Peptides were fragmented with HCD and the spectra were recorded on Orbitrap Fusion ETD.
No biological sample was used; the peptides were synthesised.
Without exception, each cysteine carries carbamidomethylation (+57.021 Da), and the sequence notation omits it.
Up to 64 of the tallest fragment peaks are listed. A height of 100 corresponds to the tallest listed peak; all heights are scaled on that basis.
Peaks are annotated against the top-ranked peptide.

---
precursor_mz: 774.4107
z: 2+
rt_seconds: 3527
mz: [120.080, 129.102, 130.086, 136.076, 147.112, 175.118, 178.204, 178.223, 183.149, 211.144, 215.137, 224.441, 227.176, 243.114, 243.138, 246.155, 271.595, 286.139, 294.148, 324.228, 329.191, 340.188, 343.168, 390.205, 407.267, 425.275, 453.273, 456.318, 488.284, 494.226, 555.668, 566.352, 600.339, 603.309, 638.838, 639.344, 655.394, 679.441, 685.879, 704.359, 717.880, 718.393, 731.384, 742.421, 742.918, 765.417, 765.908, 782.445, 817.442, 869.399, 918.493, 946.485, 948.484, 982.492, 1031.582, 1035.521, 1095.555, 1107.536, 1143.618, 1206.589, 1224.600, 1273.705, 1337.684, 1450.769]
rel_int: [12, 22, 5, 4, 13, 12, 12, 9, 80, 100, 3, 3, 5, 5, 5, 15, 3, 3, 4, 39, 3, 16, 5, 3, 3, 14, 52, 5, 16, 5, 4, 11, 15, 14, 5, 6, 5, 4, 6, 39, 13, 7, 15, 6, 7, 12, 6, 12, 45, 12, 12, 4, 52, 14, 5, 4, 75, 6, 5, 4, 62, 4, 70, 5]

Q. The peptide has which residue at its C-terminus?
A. Arginine, symbol R.

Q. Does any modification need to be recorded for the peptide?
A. The answer is no.

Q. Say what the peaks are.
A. {"175.118": "y1", "246.155": "y2", "488.284": "y4", "603.309": "y5", "704.359": "y6", "817.442": "y7", "948.484": "y8", "1095.555": "y9", "1224.600": "y10", "1337.684": "y11", "1450.769": "y12", "211.144": "b2", "324.228": "b3", "453.273": "b4", "600.339": "b5", "731.384": "b6", "1206.589": "y10-H2O", "183.149": "a2", "425.275": "a4", "765.417": "p-H2O(2+)", "765.908": "p-NH3(2+)", "215.137": "int IT", "227.176": "int LL", "243.138": "int LE", "390.205": "int LEF", "120.080": "F immonium"}

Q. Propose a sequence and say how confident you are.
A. PLLEFMITDLEAR
Confidence in the match: high, 99%

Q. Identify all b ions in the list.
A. b2, b3, b4, b5 and b6.